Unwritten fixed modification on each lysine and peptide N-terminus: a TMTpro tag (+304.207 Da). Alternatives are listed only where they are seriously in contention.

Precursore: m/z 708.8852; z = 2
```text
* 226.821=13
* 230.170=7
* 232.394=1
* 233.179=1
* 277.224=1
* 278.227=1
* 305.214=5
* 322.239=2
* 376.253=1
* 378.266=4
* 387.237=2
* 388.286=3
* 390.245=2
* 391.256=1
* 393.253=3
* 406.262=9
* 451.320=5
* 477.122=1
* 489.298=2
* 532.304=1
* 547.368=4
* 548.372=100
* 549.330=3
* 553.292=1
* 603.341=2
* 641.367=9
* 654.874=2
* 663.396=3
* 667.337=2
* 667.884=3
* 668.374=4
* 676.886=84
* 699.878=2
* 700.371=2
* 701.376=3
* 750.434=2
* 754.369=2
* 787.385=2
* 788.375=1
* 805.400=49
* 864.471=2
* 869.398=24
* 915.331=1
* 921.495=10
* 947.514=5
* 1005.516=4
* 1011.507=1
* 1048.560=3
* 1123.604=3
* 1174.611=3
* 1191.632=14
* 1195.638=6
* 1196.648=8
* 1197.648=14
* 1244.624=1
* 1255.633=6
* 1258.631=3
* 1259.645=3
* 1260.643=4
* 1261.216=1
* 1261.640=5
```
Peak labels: 305.214 [whole tag] | 378.266 [a1] | 406.262 [b1] | 451.320 [y1] | 489.298 [b2-CH4SO] | 548.372 [y2] | 553.292 [b2] | 603.341 [b3-CH4SO] | 663.396 [y3] | 667.337 [b3] | 676.886 [prec-CH4SO(2+)] | 699.878 [prec-H2O(2+)] | 700.371 [prec-NH3(2+)] | 750.434 [y4] | 754.369 [b4] | 805.400 [b5-CH4SO] | 864.471 [y5] | 869.398 [b5] | 947.514 [y6-CH4SO] | 1011.507 [y6]
Candidate: TM[Oxidation]NSDPK
Probability: 99%
Runners-up: -
Mods: oxidation on M2 | Molecular formula: C47[13C]14H103N11[15N]4O20S | Mass error: -1.2 ppm | Bonds covered: 6 of 6 | From protein: Uncharacterized protein (Bd2932, Q6MJ51) | Position in protein: 944-950 | Observed mass: 1415.756 Da | Residues the ladder does not order: none

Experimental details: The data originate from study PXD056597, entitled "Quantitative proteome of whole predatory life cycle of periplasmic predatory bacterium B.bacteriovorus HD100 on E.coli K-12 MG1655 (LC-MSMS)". The sample was obtained from Bdellovibrio bacteriovorus HD100. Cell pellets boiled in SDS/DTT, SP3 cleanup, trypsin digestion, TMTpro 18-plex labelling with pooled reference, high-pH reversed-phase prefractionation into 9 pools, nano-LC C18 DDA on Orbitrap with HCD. Recorded for this sample: strain: HD100 and K-12 MG1655; material: cell pellet; genotype: wild type; medium: Ca/HEPES buffer. Proteins were digested with trypsin. Recorded on Orbitrap Fusion Lumos.